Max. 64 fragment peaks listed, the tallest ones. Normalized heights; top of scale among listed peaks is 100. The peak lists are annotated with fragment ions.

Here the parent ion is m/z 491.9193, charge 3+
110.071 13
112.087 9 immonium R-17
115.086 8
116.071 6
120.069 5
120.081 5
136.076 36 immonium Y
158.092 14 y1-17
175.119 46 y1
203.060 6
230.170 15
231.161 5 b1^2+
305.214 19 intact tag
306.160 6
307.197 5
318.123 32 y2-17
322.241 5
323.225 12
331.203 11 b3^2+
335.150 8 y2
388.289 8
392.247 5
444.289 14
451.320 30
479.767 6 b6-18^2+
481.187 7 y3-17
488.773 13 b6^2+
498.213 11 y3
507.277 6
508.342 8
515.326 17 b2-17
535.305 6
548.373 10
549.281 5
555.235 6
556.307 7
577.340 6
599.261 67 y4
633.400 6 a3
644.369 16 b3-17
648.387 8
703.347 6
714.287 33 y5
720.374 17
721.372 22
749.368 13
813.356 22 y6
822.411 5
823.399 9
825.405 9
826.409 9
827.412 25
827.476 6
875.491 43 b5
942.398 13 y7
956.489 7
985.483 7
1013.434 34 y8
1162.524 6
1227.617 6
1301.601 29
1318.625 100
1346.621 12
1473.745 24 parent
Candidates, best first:
* [+304.2071]-RAEVDTYC[+57.0215]R [99%]
Elemental formula: C55[13C]7H101N17[15N]2O20S
Mass error: -0.4 ppm
Cleavages seen: 8 of 8
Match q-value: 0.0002
From protein: MHC class II antigen E beta (H2-Eb1, A0A2Z4T259)
Location: 61-69
Taxon: Mus musculus
Precursor neutral mass: 1472.736 Da

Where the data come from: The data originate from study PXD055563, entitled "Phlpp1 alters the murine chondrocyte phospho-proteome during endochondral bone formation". Sample: Mus musculus. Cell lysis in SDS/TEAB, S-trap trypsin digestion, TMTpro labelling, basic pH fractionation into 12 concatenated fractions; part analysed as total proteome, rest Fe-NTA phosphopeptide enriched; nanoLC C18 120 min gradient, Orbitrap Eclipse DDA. Experimental condition: material: chondrocytes; extract: total protein (unenriched); fraction: 04. Digestion was done with trypsin.